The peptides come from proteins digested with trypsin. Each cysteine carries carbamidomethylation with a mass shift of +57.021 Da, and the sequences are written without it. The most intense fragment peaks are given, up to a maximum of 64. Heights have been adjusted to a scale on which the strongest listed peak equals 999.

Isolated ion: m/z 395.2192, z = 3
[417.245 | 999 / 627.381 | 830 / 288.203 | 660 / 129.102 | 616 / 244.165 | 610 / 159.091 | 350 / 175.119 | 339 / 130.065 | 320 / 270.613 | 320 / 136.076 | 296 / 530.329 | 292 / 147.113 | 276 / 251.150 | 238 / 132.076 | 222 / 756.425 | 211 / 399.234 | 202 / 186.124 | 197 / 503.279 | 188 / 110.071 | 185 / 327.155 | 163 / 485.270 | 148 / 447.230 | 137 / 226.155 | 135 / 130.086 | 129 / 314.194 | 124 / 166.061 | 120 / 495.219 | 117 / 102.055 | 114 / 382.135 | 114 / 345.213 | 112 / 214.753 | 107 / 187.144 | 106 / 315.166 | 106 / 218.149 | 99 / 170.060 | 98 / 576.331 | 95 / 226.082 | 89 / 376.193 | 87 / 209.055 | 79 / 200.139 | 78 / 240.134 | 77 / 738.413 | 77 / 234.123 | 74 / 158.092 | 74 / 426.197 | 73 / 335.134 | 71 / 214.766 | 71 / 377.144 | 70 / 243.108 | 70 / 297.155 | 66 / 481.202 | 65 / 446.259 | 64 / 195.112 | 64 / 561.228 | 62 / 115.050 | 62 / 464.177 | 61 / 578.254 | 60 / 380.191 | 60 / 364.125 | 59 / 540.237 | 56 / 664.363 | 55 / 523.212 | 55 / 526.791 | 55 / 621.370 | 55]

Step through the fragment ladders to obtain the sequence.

The neutral mass calculated from the precursor m/z 395.2192 and charge 3+ is 1182.636 Da.

y series, C-terminal residue first, counted from water plus a proton (19.018):
y1 175.119: +156.101 = R
y2 288.203: +113.084 = L/I
y3 417.245: +129.042 = E
y4 530.329: +113.084 = L/I
y5 627.381: +97.052 = P
y6 756.425: +129.044 = E
Difference between MH+ and the last y ion: 427.22 = a stretch of undetermined residues

From these steps alone: {427.22}EPLELR. L = Leu or Ile.

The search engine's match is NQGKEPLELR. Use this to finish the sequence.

The gap of 427.22 is NQGK, calculated 427.218.
Whole peptide: calculated 1182.636 Da, measured 1182.636.

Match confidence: 99%
Fragment annotation: y1 = 175.119; y2 = 288.203; y3 = 417.245; y4 = 530.329; y5 = 627.381; y5^2 = 314.194; y6 = 756.425; b2 = 243.108; y1-NH3 = 158.092; y3-H2O = 399.234; y6-H2O = 738.413; y9-NH3^2 = 526.791; b2-NH3 = 226.082; b5-NH3 = 540.237; internal GKE-H2O = 297.155; internal GKE = 315.166; immonium E = 102.055